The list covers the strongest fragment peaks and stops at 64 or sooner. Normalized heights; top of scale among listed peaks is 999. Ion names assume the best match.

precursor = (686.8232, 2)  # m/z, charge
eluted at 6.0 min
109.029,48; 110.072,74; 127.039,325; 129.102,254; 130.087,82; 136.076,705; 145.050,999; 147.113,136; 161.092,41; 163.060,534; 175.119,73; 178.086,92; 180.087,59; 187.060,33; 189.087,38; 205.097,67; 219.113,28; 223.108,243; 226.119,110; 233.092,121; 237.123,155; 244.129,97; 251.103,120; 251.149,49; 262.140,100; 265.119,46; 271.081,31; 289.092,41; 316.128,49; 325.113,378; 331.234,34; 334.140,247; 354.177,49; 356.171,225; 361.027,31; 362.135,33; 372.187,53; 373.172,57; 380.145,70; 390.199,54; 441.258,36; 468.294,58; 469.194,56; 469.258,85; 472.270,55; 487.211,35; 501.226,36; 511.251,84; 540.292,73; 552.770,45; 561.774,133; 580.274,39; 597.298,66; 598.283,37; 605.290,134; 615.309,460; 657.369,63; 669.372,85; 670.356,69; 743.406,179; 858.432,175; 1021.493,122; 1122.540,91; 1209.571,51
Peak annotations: y1 +K = 147.113; y2 +D = 262.140; y3 +Q = 390.199; y5 +PQ = 615.309; y6 +K = 743.406; y7 +D = 858.432; y8 +Y = 1021.493; y8(2+) = 511.251; y9 +T = 1122.540; y9(2+) = 561.774; y10 +S = 1209.571; y10(2+) = 605.290; b2 +YS = 251.103; y1-H2O = 129.102; y1-NH3 = 130.087; y2-H2O = 244.129; y3-H2O = 372.187; y3-NH3 = 373.172; y4-NH3 = 501.226; y5-H2O = 597.298; y5-NH3 = 598.283; y9-H2O(2+) = 552.770; b2-H2O = 233.092; b3-H2O = 334.140; a2 = 223.108; internal-ST-CO = 161.092; internal-ST = 189.087; internal-PQ = 226.119; internal-TY-CO = 237.123; internal-TY = 265.119; internal-PQQ = 354.177; internal-TYD-H2O = 362.135; internal-TYD = 380.145; Imm-Y = 136.076
First choice: YSTYDKPQQDK (confidence 99%)
Modified residues: none
Precursor error: +0.9 ppm
Protein: Uncharacterized protein (CHLRE_17g700200v5, A0A2K3CNV7)
Position in protein: 145-155
Protein's organism: Chlamydomonas reinhardtii
Residues the ladder does not order: P7-Q8

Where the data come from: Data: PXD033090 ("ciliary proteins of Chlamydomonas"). The sample is from Chlamydomonas reinhardtii. Cleavage enzyme: trypsin. The peptide ions were fragmented by HCD; the mass spectrometer was Q Exactive HF.